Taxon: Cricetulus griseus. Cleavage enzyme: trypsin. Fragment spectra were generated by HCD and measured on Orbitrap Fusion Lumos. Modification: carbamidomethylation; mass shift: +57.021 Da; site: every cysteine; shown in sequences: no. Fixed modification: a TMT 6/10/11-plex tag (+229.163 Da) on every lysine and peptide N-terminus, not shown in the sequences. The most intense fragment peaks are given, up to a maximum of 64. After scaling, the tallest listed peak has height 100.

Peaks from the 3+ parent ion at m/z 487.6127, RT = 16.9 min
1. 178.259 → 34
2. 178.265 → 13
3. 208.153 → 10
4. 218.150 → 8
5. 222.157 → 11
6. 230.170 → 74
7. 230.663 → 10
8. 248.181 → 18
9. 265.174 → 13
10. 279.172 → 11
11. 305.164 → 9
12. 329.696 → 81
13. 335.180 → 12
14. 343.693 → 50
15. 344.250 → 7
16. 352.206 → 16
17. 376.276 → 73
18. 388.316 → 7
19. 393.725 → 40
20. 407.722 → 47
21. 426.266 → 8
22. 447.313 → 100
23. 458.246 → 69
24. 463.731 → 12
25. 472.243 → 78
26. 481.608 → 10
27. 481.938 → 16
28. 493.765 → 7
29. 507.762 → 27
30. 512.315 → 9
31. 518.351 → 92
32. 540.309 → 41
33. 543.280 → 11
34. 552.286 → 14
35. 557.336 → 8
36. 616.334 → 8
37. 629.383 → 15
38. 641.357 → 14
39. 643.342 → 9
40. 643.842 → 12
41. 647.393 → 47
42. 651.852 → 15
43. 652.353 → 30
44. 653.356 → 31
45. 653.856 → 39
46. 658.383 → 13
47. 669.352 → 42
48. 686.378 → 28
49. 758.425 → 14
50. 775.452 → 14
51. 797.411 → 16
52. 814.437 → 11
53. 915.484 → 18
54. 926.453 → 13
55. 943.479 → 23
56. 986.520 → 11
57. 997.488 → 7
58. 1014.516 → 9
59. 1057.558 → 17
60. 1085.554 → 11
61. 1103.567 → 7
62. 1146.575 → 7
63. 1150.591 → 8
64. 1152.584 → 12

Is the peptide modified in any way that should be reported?
Nope.

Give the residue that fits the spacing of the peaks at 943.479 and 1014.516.
The residue mass of alanine (A) is 71.037, which matches the gap of 71.037.

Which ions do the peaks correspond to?
y1 at 376.276; y2 at 447.313; y3 at 518.351; y4 at 647.393; y5 at 775.452; b3 at 557.336; b3(2+) at 279.172; b4 at 686.378; b4(2+) at 343.693; b5 at 814.437; b5(2+) at 407.722; b6 at 943.479; b6(2+) at 472.243; b7 at 1014.516; b7(2+) at 507.762; b8 at 1085.554; b8(2+) at 543.280; y4-H2O at 629.383; y5-NH3 at 758.425; b2-NH3 at 426.266; b3-NH3 at 540.309; b4-NH3 at 669.352; b4-NH3(2+) at 335.180; b5-NH3 at 797.411; b6-NH3 at 926.453; b6-NH3(2+) at 463.731; b7-NH3 at 997.488; a4 at 658.383; a6 at 915.484; a7 at 986.520; a8 at 1057.558; parent-H2O(3+) at 481.608; parent-NH3(3+) at 481.938; tag ion at 230.170

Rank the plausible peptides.
1. RGNEQEAAK	99%

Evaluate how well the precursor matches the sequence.
The m/z should be 487.6122 in theory, so the error is +0.9 ppm.